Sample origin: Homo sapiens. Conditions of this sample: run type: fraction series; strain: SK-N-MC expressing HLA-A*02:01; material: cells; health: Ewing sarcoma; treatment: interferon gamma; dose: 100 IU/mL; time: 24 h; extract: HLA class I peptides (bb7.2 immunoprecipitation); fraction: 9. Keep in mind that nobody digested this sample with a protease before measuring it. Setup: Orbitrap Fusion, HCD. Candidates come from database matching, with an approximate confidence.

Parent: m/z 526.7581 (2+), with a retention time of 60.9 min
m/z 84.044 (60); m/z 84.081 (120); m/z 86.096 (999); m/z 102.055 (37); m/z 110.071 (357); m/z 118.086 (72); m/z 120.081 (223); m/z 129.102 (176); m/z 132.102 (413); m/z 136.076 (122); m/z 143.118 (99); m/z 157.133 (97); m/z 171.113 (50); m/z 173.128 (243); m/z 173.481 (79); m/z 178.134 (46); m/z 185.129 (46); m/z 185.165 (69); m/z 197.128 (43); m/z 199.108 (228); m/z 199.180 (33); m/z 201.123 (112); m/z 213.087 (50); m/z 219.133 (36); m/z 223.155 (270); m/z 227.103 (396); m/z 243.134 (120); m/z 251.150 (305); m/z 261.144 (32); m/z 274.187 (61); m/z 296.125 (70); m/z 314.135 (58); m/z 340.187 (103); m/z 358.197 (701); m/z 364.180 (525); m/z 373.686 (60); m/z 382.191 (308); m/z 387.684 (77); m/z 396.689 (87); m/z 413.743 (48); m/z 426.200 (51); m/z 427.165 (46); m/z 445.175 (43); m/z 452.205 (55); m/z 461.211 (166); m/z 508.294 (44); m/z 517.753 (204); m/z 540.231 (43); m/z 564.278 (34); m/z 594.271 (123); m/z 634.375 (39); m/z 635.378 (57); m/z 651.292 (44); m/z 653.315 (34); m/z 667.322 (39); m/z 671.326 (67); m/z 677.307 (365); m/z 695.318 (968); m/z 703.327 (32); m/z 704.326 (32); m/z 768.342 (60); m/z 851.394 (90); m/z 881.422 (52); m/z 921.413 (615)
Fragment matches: {"132.102": "y1", "261.144": "y2", "358.197": "y3", "671.326": "y6", "251.150": "b2", "382.191": "b3", "594.271": "b5", "695.318": "b6", "396.689": "b7^2", "921.413": "b8", "461.211": "b8^2", "243.134": "y2-H2O", "340.187": "y3-H2O", "653.315": "y6-H2O", "364.180": "b3-H2O", "677.307": "b6-H2O", "387.684": "b7-H2O^2", "452.205": "b8-H2O^2", "223.155": "a2", "667.322": "a6", "517.753": "parent-H2O^2", "171.113": "internal TP-CO", "199.108": "internal TP", "213.087": "internal PD", "227.103": "internal PE", "296.125": "internal PDT-H2O", "314.135": "internal PDT", "445.175": "internal MPDT", "540.231": "internal PDTPE", "84.044": "immonium E-H2O", "86.096": "immonium L/I", "102.055": "immonium E", "110.071": "immonium H"}
Plausible peptides:
1) HIMPDTPEI - 0.99
Formula: C46H73N11O15S
Calculated monoisotopic mass: 1051.5008 Da
Bonds covered: 6 of 8
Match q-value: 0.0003
Protein: Nebulin (NEB, P20929)
Protein's organism: Homo sapiens
Order not fixed by the main ion series: H1-I2, P4-D5